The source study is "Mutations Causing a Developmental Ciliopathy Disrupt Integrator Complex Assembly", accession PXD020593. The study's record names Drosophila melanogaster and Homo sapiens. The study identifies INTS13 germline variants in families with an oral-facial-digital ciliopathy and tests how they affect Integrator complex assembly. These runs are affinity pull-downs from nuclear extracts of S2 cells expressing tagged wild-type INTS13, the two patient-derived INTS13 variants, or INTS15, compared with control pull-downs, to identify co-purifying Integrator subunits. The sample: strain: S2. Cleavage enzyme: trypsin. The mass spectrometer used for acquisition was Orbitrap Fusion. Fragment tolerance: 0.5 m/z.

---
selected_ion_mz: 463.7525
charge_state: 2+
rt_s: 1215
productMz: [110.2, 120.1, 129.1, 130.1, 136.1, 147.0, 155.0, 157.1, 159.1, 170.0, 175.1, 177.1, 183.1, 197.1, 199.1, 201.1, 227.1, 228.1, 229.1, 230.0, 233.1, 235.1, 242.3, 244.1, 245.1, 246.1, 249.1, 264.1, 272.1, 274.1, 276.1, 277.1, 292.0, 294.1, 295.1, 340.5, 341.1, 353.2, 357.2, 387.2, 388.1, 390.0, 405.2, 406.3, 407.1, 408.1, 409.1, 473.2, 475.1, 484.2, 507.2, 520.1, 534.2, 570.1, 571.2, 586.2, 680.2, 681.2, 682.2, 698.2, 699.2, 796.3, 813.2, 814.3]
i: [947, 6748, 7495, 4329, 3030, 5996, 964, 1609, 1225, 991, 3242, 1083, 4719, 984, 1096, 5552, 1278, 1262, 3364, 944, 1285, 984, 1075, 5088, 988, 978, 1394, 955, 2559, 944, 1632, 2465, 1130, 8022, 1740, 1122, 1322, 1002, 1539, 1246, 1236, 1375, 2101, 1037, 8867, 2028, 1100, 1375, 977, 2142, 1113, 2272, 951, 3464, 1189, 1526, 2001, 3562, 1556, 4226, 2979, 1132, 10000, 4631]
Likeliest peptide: LDQYLFK
Confidence in the match: strong, 90%
Molecular formula: C45H67N9O12
Monoisotopic mass: 925.4909 Da
Precursor error: -0.5 ppm
Explained intensity: 52%
Bond coverage: 6 of 6
Measured neutral mass: 925.490 Da
Annotation:
813.2	y6
407.1	y3
294.1	y2
129.1	y1-H2O
120.1	immonium F
147.0	y1
201.1	a2
814.3	y6 isotope
698.2	y5
570.1	y4
229.1	b2
136.1	immonium Y
520.1	b4
408.1	y3 isotope
276.1	y2-H2O
357.2	b3
571.2	y4 isotope
796.3	y6-NH3